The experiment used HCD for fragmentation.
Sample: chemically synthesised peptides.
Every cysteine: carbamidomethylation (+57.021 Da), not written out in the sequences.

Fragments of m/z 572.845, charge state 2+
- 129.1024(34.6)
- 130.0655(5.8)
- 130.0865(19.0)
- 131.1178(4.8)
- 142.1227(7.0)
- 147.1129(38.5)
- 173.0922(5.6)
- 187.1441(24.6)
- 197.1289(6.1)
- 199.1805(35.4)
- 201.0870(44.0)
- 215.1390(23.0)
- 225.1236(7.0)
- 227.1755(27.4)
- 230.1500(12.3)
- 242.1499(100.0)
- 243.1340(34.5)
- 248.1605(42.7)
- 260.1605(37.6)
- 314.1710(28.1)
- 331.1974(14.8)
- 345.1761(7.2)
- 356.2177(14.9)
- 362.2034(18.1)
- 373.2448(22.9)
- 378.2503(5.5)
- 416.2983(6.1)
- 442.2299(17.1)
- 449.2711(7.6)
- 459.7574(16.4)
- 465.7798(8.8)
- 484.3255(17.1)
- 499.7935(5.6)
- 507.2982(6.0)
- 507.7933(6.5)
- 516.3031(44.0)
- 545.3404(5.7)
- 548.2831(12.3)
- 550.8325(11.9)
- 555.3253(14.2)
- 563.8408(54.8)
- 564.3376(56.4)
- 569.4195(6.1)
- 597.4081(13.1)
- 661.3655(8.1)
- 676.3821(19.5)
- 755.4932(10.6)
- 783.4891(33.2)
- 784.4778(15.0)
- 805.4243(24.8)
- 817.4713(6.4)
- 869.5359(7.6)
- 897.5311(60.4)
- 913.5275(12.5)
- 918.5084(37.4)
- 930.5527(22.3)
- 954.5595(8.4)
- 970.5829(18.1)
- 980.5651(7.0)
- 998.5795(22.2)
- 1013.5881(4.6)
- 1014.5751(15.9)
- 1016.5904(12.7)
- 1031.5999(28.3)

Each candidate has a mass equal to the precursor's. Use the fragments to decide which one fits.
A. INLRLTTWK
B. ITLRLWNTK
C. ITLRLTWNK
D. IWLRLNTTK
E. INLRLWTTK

Option: B; peptide: ITLRLWNTK. Compare the matched b and y ions: 5 for A, 18 for B, 13 for C, 8 for D and 8 for E.

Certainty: 99%
Annotated peaks:
y1 +K 147.1129
y2 +T 248.1605
y3 +N 362.2034
y4 +W 548.2831
y5 +L 661.3655
y6 +R 817.4713
y7 +L 930.5527
y7²⁺ 465.7798
y8 +T 1031.5999
y8²⁺ 516.3031
b2 +IT 215.1390
b4 +LR 484.3255
b5 +L 597.4081
b6 +W 783.4891
b7 +N 897.5311
b7²⁺ 449.2711
b8 +T 998.5795
b8²⁺ 499.7935
y1-H2O 129.1024
y1-NH3 130.0865
y2-H2O 230.1500
y3-NH3 345.1761
y7-NH3 913.5275
y8-H2O 1013.5881
y8-NH3 1014.5751
y8-H2O²⁺ 507.2982
y8-NH3²⁺ 507.7933
b2-H2O 197.1289
b8-H2O 980.5651
a2 187.1441
a6 755.4932
a7 869.5359
a8 970.5829
precursor-H2O²⁺ 563.8408
precursor-NH3²⁺ 564.3376